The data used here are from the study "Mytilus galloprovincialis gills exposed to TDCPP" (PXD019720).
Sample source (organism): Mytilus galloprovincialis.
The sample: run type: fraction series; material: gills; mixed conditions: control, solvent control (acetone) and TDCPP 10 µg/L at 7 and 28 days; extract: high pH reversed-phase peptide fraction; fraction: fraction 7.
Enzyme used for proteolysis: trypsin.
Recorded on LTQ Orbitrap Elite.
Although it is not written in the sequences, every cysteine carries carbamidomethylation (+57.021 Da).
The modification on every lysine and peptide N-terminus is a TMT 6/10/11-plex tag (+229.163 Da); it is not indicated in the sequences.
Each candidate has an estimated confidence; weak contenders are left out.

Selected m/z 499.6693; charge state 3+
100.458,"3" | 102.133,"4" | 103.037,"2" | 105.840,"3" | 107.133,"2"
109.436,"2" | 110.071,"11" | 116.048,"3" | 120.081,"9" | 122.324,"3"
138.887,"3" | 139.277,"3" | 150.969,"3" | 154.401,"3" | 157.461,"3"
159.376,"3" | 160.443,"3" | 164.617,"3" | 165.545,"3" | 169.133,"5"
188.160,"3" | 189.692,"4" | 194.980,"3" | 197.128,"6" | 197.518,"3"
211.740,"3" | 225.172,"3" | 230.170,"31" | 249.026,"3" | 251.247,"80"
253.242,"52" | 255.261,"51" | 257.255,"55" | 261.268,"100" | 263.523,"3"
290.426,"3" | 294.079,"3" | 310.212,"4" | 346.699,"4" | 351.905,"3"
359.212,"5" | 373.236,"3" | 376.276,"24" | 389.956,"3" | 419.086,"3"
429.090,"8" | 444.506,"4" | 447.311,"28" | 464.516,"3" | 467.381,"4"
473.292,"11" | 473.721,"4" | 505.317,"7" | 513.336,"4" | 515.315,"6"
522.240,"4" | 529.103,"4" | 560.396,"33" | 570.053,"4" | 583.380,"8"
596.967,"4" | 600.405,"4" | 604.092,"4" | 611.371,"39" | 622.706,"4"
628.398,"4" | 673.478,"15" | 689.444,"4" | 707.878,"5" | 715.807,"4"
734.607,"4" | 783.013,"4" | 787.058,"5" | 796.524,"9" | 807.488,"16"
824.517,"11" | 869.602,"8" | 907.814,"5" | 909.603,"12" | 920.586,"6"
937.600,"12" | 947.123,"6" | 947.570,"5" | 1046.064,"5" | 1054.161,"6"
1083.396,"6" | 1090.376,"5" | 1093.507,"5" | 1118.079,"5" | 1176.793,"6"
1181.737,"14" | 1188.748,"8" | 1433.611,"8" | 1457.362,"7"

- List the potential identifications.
  ERLPVILAK [0.99]

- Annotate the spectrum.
  230.17 tag ion, 310.21 int(LPV), 359.21 b1, 376.28 y1, 447.31 y2, 515.32 b2, 560.40 y3, 600.41 a3, 611.37 b3-17, 628.40 b3, 673.48 y4, 796.52 a5, 807.49 b5-17, 824.52 b5, 869.60 y6, 909.60 a6, 937.60 b6

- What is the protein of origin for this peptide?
  Sugar phosphate phosphatase (MGAL_10B091110, A0A8B6BR76), residues 22 to 30; it is shared, with other genes numbering 1.

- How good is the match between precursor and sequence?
  That is an error of +0.3 ppm, since the calculated m/z is 499.6691.

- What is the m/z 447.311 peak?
  What appears at m/z 447.311 is y2, namely the last 2 residues (AK), charge 1+.